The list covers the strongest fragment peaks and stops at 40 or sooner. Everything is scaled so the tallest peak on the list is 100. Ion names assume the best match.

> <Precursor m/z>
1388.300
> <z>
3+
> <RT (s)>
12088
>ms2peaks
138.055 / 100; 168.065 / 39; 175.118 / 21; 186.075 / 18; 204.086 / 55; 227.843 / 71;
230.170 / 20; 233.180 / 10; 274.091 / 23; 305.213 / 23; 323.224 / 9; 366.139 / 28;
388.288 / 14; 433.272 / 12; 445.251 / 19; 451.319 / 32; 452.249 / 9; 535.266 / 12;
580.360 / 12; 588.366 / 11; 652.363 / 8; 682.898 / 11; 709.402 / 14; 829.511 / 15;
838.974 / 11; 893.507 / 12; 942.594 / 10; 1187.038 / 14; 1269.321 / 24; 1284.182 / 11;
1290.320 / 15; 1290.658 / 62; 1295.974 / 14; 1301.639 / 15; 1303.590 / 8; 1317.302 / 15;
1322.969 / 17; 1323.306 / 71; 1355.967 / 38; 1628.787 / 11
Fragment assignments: 451.319 = y1, 305.213 = tag ion, 829.511 = b5-CH4SO, 709.402 = y3, 893.507 = b5, 580.360 = y2, 588.366 = b3-CH4SO, 942.594 = b6-CH4SO, 452.249 = b1, 652.363 = b3
Match: [TMTpro]-M[Oxidation]VTLQLLNQQEQEK[TMTpro]EES[Phospho]S[Phospho]S[Phospho]EEEEEK[TMTpro]
ID confidence: low

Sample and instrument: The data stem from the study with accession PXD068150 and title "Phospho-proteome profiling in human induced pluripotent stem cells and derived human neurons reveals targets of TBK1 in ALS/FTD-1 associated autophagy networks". Sample organism: Homo sapiens. Proteins were subjected to digestion with trypsin. Peptides were fragmented with HCD.